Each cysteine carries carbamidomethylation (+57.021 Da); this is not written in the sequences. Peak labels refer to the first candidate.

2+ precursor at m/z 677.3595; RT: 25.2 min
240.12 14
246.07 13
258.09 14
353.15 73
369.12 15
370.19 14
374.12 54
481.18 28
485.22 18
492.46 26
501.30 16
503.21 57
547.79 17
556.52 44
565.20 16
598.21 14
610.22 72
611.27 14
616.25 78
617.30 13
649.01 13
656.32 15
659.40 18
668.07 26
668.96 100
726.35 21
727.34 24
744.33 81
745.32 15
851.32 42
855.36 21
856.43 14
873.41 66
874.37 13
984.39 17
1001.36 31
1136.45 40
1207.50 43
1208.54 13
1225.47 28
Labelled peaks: y3 = 374.12, y4 = 503.21, y5 = 616.25, y6 = 744.33, y7 = 873.41, y8 = 1001.36, y8++ = 501.30, y9++ = 565.20, b3 = 353.15, b4 = 481.18, b5 = 610.22, b7 = 851.32, b9 = 1136.45, b10 = 1207.50, y4-H2O = 485.22, y5-H2O = 598.21, y6-H2O = 726.35, y6-NH3 = 727.34, y7-H2O = 855.36, y8-NH3 = 984.39, y10-NH3 = 1225.47, p-H2O++ = 668.07, b5 isotope = 611.27, y5 isotope = 617.30, y6 isotope = 745.32, y7-H2O isotope = 856.43, y7 isotope = 874.37, b10 isotope = 1208.54
Top candidate: [Gln->pyro-Glu]-QLQQEQLERAK
Probability: 99%
PTMs: cyclisation to pyroglutamate on the N-terminus
Molecular formula: C57H96N18O20
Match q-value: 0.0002
Observed mass: 1352.704 Da
Residues whose order the peaks leave open: Q1-L2

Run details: Synthetic tryptic peptide pools, 1 h LC gradient, Orbitrap Fusion Lumos, DDA with HCD, ion trap CID, ETD fragmentation methods. Conditions of this sample: run type: standard; material: synthetic tryptic peptide pool. The fragmentation method was CID. Expect fragment mass errors of up to 0.5 m/z. Source: synthetic peptides.